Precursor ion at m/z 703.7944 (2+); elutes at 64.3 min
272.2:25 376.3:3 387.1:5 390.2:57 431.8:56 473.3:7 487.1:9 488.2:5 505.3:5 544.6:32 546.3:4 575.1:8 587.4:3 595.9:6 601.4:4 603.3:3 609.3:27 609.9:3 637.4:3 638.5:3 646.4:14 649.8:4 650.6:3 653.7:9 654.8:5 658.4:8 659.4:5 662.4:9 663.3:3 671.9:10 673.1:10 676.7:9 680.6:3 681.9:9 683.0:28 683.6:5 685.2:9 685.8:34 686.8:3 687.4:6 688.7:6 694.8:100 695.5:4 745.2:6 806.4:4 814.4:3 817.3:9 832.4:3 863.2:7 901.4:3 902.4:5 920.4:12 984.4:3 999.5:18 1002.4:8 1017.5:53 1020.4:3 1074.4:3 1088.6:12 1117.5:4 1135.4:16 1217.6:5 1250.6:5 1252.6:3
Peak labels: y(2) +PR 272.2 | y(3) +D 387.1 | y(5) +ST 575.1 | y(6) +S 662.4 | y(8) +GS 806.4 | y(9) +G 863.2 | y(10) +G 920.4 | y(12) +PA 1088.6 | y(12)^2 544.6 | y(13) +E 1217.6 | y(13)^2 609.3 | b(4) 487.1 | b(6) +GG 601.4 | b(7) +G 658.4 | b(8) +S 745.2 | b(9) +S 832.4 | b(11) +ST 1020.4 | b(12) +D 1135.4 | y(10)-H2O 902.4 | b(9)-H2O 814.4 | b(10)-H2O 901.4 | b(11)-H2O 1002.4 | b(12)-H2O 1117.5 | prec-H2O^2 694.8 | y(6) iso1 663.3
Likeliest peptide: [+42.0106]-M[+15.9949]EPAGGGSSSTDPR (95%)
Modified residues: acetylation on the N-terminus and oxidation on M1; Elemental formula: C54H87N17O25S; Monoisotopic mass: 1405.5780 Da; Precursor error: -2.6 ppm; Explained intensity: 43%; Bond coverage: 10 of 13; Observed mass: 1405.574 Da; Residues whose order the peaks leave open: P3-A4, S10-T11, P13-R14

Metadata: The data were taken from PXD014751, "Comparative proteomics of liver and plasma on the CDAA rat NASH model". Sample species: Rattus norvegicus. Recorded for this sample: strain: Han Wistar (RjHan:WI); time: 12 weeks on diet; diet: CDAA and CSAA animals mixed in one TMT plex. The proteins had been digested by trypsin. Instrument: Orbitrap Fusion Lumos, CID. Fragment m/z values are accurate only to about 0.5.